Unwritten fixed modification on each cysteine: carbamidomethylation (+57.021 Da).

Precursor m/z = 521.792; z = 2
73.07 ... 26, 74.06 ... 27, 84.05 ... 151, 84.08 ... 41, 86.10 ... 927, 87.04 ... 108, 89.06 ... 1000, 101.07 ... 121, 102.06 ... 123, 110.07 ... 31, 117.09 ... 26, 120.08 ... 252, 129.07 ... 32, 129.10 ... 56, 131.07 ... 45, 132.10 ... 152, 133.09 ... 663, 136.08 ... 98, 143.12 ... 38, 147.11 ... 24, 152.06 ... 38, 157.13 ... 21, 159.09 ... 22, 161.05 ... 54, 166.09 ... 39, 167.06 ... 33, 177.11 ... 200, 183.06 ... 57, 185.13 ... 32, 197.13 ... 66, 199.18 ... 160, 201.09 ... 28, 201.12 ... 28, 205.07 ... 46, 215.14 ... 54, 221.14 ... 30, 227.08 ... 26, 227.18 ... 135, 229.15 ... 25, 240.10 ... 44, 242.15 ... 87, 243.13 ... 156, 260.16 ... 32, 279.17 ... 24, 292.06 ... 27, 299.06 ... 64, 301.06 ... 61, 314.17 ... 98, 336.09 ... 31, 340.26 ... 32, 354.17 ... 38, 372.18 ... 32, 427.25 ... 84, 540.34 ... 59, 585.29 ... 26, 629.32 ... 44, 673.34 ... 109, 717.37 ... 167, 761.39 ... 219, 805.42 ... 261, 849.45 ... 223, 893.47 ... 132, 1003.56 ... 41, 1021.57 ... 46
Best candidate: not identified

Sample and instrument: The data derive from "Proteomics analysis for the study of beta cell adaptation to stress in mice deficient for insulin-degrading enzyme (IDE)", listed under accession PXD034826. The sample analysed here came from Mus musculus. Recorded for this sample: strain: NOD; material: pancreatic islets. The peptides result from digestion with trypsin. Acquired on timsTOF. The software merged each recognised isotope cluster into one peak at charge 1.